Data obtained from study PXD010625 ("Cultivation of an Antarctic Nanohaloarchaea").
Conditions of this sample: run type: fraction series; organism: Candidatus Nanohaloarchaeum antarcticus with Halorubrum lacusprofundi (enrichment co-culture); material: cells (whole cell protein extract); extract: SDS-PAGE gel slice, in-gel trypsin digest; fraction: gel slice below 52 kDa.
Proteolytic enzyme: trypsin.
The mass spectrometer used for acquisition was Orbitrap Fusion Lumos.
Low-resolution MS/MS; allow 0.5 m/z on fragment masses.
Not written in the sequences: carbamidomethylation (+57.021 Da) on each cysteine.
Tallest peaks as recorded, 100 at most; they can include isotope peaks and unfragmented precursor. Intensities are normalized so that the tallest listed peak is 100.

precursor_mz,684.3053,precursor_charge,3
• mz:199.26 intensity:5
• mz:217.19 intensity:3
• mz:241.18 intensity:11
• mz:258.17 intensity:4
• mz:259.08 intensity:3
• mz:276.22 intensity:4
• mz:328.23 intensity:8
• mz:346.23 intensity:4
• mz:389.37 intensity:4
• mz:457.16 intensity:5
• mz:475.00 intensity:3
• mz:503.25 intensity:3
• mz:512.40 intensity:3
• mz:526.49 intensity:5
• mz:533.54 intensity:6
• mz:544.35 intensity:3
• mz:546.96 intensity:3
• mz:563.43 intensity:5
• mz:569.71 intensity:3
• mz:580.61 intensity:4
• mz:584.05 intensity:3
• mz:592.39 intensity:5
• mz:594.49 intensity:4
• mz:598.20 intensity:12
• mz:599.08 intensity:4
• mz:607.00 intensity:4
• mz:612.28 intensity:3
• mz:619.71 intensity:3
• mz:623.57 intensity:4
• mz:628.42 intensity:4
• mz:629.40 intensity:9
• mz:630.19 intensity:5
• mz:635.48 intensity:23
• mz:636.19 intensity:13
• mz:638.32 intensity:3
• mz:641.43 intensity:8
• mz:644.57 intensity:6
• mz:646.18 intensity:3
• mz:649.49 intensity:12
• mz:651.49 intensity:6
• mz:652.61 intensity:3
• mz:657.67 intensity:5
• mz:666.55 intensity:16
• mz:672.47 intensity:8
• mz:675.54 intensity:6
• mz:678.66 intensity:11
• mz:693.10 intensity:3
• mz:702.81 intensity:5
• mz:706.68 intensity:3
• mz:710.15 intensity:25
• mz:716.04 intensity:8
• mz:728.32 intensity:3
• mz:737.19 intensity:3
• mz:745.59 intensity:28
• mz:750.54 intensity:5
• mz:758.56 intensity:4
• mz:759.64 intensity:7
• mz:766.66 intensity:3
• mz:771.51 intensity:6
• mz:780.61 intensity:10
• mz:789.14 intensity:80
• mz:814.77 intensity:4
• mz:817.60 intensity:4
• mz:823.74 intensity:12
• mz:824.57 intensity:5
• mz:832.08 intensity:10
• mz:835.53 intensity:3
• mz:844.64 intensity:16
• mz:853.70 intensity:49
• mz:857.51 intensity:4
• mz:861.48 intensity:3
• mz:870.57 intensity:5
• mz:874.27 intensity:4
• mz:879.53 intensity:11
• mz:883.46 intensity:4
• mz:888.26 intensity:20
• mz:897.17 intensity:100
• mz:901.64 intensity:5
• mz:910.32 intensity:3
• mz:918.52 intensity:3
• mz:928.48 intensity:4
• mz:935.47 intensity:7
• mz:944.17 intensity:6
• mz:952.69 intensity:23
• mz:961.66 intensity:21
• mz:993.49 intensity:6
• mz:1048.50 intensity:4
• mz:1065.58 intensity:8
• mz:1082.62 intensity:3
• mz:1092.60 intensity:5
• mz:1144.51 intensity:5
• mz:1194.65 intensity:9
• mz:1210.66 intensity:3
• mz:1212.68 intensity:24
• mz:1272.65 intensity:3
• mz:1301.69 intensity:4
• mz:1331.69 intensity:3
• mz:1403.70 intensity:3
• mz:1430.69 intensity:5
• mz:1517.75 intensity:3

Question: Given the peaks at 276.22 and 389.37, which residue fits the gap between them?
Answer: Gap: 113.15 | Match: leucine or isoleucine (L/I) | Residue mass: 113.08

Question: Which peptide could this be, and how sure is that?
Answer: (+42.01)-SESESASHEMREPYLEK (confident, 99%)

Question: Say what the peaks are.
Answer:
241.18 b(2)-H2O
258.17 y(2)-H2O
276.22 y(2)
328.23 b(3)-H2O
346.23 b(3)
389.37 y(3)
457.16 b(4)-H2O
533.54 y(8)++
598.20 y(9)++
649.49 y(5)
666.55 y(10)++
678.66 precursor-H2O+++
710.15 y(11)++
745.59 y(12)++
750.54 b(13)++
789.14 y(13)++
832.08 b(14)++
844.64 y(14)-H2O++
853.70 y(14)++
857.51 b(8)
879.53 b(15)-H2O++
888.26 b(15)++ or y(15)-H2O++
897.17 y(15)++
952.69 y(16)-H2O++ or b(16)++
961.66 y(16)++
1065.58 y(8)
1194.65 y(9)
1331.69 y(10)

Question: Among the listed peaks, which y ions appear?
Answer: y2, y3, y5, y8, y9, y10, y11, y12, y13, y14, y15 and y16.

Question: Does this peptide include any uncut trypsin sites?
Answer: 1 in total, after R11.

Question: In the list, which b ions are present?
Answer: b3, b8, b13 and b14.

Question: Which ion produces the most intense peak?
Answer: Ion y(15)++ is the peak at m/z 897.17: the last 15 residues (SESASHEMREPYLEK), charge 2+.